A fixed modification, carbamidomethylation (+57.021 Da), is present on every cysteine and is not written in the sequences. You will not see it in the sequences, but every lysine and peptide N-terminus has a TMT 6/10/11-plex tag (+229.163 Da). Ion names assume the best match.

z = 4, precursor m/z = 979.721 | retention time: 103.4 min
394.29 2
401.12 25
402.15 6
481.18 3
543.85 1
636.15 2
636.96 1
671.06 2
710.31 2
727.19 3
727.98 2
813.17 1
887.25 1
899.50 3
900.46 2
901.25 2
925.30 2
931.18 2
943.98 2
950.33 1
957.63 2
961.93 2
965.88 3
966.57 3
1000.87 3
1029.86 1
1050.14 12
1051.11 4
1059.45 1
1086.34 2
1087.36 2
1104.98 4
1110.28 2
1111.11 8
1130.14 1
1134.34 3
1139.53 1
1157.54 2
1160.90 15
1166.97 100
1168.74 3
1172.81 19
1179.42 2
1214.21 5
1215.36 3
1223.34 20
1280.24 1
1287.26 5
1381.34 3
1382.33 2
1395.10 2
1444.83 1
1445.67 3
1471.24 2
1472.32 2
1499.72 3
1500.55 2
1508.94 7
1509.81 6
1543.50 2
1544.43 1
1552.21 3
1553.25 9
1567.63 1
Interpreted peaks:
- y3 +PER, 401.12
- y8, 899.50
- b8, 1086.34
- b17++, 965.88
- b21++, 1166.97
- b23++ +IQ, 1287.26
- b19-H2O++, 1050.14
- y23++ or b22++, 1223.34
- y3 isotope, 402.15
Assignment: QQGLDDAEQGSLSDDAASVSQIQSQTQSPQSVPER (very likely)
Modified residues: only the fixed ones
Theoretical neutral mass: 3914.8569 Da
Bond coverage: 6 of 34
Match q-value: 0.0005
Protein: Gamma-adducin (Add3, Q9QYB5)
Protein positions: 573-607
Organism: Mus musculus
Measured neutral mass: 3914.855 Da

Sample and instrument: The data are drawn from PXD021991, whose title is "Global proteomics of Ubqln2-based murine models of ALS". The study's record names Homo sapiens and Mus musculus. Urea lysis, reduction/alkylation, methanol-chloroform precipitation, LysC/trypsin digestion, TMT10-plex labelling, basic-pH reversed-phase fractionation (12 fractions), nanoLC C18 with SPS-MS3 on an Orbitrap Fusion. Conditions of this sample: material: hippocampus; tmt channels: Ubqln2 knockout and wild type littermates mixed; method: TMT10-plex SPS-MS3, Orbitrap Fusion; fraction: 4. Peptides were generated by digestion with trypsin. Dissociation method: CID. Fragment masses are of low resolution, good to about 0.5 m/z.